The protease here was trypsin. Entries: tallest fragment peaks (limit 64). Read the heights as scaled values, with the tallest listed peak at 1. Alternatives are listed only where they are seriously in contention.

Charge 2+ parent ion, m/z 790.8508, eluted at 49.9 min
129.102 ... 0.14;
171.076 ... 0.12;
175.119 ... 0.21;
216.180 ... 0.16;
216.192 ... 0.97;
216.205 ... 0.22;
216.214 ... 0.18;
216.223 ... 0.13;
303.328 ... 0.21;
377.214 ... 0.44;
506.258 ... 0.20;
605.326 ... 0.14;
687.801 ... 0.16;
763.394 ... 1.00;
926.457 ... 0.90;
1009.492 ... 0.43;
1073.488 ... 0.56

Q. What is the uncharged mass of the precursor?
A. Applying (m/z − 1.00728) × 2 yields 1579.687 Da.

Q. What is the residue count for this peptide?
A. The peptide has 14 residues.

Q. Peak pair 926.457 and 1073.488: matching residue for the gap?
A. The spacing of 147.031 matches methionine (M) with oxidation, whose residue mass is 147.035.

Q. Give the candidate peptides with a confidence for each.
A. STATM(+15.99)M(+15.99)YGTVETTR
Estimated confidence: secure
Other candidates: nothing close

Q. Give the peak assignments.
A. b2-H2O at 171.076, y1 at 175.119, y3 at 377.214, y4 at 506.258, y5 at 605.326, y12-H2O++ at 687.801, y7 at 763.394, y8 at 926.457, y9-CH4SO at 1009.492, y9 at 1073.488

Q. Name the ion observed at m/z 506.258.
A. The signal at m/z 506.258 is annotated y4: the last 4 residues (ETTR), charge 1+.

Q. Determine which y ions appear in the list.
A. y1, y3, y4, y5, y7, y8 and y9.

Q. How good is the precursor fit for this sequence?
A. The expected m/z is 790.8502, making the error +0.8 ppm.